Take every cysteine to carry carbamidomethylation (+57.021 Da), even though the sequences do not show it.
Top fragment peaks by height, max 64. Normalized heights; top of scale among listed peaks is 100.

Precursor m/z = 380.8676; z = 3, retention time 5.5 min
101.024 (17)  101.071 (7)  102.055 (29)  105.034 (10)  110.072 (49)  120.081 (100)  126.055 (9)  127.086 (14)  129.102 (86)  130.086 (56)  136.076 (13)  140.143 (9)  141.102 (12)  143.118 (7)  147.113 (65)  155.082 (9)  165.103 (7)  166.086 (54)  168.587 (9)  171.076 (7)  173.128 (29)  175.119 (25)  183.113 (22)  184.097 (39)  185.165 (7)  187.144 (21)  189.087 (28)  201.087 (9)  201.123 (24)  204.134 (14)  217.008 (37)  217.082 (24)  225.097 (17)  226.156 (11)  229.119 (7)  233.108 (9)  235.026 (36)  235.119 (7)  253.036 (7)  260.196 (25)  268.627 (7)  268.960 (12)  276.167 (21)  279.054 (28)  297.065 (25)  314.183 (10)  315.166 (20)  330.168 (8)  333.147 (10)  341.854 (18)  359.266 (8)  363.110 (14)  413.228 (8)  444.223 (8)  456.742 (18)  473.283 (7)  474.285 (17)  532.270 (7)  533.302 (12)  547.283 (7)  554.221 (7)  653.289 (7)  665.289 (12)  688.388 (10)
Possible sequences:
#1 K(+100.02)SHEAEVLK (confident)
Modifications: succinylation on K1; Molecular formula: C49H81N13O18; Theoretical neutral mass: 1139.5823 Da; Error: -1.1 ppm; Backbone bonds with an ion: 7 of 8; Order not fixed by the main ion series: E4-A5
Marked peaks: {"imm. E": 102.055, "imm. H": 110.072, "y1-H2O+": 129.102, "y1-NH3+": 130.086, "y1+": 147.113, "a1+": 201.123, "y2+": 260.196, "y3+": 359.266, "y7++": 413.228, "y8++": 456.742, "b5+": 653.289, "y6+": 688.388}

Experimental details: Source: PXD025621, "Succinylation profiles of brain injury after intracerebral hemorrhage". The specimen is from Mus musculus. Conditions of this sample: strain: C57BL/6; material: brain tissue; treatment: sham (saline injection); time: 3 days after surgery; extract: succinyllysine-enriched peptides. Proteins were proteolysed with trypsin. Run on Q Exactive HF, fragmented with HCD.